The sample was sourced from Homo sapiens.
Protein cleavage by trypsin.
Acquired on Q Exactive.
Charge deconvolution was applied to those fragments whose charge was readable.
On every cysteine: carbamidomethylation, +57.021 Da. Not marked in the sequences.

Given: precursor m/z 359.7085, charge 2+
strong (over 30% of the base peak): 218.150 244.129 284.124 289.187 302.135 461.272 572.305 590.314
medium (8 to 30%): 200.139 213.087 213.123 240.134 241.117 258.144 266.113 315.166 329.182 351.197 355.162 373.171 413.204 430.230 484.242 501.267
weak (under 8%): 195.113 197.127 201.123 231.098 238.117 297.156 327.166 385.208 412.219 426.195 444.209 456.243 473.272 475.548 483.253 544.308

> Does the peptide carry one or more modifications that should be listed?
No, there is none to report.

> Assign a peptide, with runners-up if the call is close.
- KETAAAK, 95%

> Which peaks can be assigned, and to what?
218.150  y2
289.187  y3
461.272  y5
590.314  y6
258.144  b2
430.230  b4
501.267  b5
572.305  b6
200.139  y2-H2O
201.123  y2-NH3
240.134  b2-H2O
241.117  b2-NH3
412.219  b4-H2O
413.204  b4-NH3
483.253  b5-H2O
484.242  b5-NH3
473.272  a5
544.308  a6
351.197  prec-NH3++
213.087  internal ET-H2O
231.098  internal ET
244.129  internal TAA
284.124  internal ETA-H2O
302.135  internal ETA
315.166  internal TAAA
373.171  internal ETAA

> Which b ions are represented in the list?
b2, b4, b5 and b6.

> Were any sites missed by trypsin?
It contains 1, located after K1.

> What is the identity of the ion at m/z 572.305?
The annotation at m/z 572.305 is b6, which stands for the first 6 residues (KETAAA), charge 1+.